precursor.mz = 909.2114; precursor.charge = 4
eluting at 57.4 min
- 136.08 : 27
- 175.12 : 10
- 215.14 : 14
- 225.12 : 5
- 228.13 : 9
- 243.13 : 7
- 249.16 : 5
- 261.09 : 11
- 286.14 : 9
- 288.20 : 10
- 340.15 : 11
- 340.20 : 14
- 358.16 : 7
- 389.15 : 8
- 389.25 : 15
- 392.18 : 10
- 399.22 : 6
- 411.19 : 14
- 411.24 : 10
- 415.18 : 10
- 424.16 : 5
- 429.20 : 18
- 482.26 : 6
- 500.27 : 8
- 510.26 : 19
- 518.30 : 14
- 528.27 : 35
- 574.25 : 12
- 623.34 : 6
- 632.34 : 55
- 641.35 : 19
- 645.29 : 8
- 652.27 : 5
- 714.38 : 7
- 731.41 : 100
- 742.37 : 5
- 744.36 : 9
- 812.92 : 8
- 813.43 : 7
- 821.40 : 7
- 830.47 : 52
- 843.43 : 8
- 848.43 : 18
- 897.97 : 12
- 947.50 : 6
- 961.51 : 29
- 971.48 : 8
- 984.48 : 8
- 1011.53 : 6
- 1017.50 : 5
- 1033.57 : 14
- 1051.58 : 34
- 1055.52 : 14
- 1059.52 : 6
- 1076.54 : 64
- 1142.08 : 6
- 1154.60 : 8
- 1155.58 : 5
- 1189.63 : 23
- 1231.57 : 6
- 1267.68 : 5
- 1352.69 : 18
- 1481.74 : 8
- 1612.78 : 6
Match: EIDAVLPNKAPPTYDAVVQMEYLDMVVNETLR [99%]
PTMs: none; Precursor mass error: +1.6 ppm; Intensity explained: 87%; Cleavages seen: 24 of 31; Protein: Cytochrome P450 3A5 (CYP3A5, P20815); Protein positions: 334-365; Precursor neutral mass: 3632.816 Da; Residues the ladder does not order: E1-I2, P7-A10, T13-D15
Matched peaks: [(175.12, "y1"), (288.20, "y2"), (389.25, "y3"), (518.30, "y4"), (632.34, "y5"), (731.41, "y6"), (830.47, "y7"), (961.51, "y8"), (1076.54, "y9"), (1189.63, "y10"), (1352.69, "y11"), (1481.74, "y12"), (1612.78, "y13"), (243.13, "b2"), (358.16, "b3"), (429.20, "b4"), (528.27, "b5"), (641.35, "b6"), (1051.58, "b10"), (623.34, "b12++"), (812.92, "b15++"), (848.43, "b16++"), (897.97, "b17++"), (947.50, "b18++"), (1011.53, "b19++"), (714.38, "y6-NH3"), (1059.52, "y9-NH3"), (225.12, "b2-H2O"), (340.15, "b3-H2O"), (411.19, "b4-H2O"), (510.26, "b5-H2O"), (482.26, "b9-NH3++"), (1033.57, "b10-H2O"), (215.14, "a2"), (500.27, "a5"), (228.13, "VQ internal"), (261.09, "ME internal"), (286.14, "DAV internal"), (340.20, "PNK internal"), (389.15, "QME internal"), (392.18, "YLD internal"), (399.22, "IDAV internal"), (411.24, "PNKA internal"), (424.16, "MEY internal"), (574.25, "PPTYD internal"), (645.29, "PPTYDA internal"), (136.08, "imm. Y")]

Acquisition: The sample was sourced from Homo sapiens. Proteolysis was carried out with trypsin. Fragmentation was carried out by HCD.